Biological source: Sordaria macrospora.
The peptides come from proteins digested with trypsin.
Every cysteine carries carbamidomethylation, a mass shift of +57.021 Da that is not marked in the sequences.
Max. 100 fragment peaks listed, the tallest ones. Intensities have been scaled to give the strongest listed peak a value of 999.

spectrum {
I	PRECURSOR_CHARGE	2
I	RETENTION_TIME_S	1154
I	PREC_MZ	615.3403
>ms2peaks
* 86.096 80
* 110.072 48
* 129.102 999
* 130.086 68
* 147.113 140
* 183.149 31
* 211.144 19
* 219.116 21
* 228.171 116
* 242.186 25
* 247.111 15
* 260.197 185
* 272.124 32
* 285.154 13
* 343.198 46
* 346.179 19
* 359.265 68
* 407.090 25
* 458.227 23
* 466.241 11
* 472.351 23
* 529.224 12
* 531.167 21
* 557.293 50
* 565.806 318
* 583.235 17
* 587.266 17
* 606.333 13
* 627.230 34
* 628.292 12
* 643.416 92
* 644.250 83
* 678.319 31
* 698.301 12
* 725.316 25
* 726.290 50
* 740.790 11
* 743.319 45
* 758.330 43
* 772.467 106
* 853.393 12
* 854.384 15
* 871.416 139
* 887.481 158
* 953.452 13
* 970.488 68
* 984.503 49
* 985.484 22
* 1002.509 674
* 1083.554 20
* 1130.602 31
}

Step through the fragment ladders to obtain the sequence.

From precursor m/z 615.3403 and charge 2+, the neutral mass comes to 1228.666 Da.

y series, read from the C-terminus, starting from water plus a proton (19.018):
y1 147.113: +128.095 = K
y2 260.197: +113.084 = L/I
y3 359.265: +99.068 = V
y4 472.351: +113.086 = L/I
y6 643.416: +171.065 = maybe G + N; order not shown
y7 772.467: +129.051 = E
y8 887.481: +115.014 = D
y9 1002.509: +115.028 = D
y10 1130.602: +128.093 = K
Beyond the last y ion, up to the whole peptide (MH+): 99.07 = V

Starting from a proton (1.007), the b series reads from the N-terminus:
b2 228.171: +227.164 = maybe K + V; order not shown
b3 343.198: +115.027 = D
b4 458.227: +115.029 = D
b5 587.266: +129.039 = E
b7 758.330: +171.064 = maybe G + N; order not shown
b8 871.416: +113.086 = L/I
b9 970.488: +99.072 = V
b10 1083.554: +113.066 = L/I
From: last b ion; to: whole peptide (MH+ - H2O); difference: 128.11 = K

These steps get as far as VKDDE[gap 171.064]LVLK, leaving the gaps open. Each L may be isoleucine.

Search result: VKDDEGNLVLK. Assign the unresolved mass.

171.064: GN, 171.064 by calculation
Whole peptide: calculated 1228.666 Da, measured 1228.666.

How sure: 99%
Marked peaks: {"86.096": "immonium L/I", "129.102": "y1-H2O", "130.086": "y1-NH3", "147.113": "y1", "211.144": "b2-NH3", "228.171": "b2", "242.186": "y2-H2O", "260.197": "y2", "285.154": "internal GNL", "343.198": "b3", "359.265": "y3", "458.227": "b4", "472.351": "y4", "557.293": "y10-NH3++", "565.806": "y10++", "587.266": "b5", "606.333": "p-H2O++", "643.416": "y6", "758.330": "b7", "772.467": "y7", "853.393": "b8-H2O", "854.384": "b8-NH3", "871.416": "b8", "887.481": "y8", "953.452": "b9-NH3", "970.488": "b9", "984.503": "y9-H2O", "985.484": "y9-NH3", "1002.509": "y9", "1083.554": "b10", "1130.602": "y10"}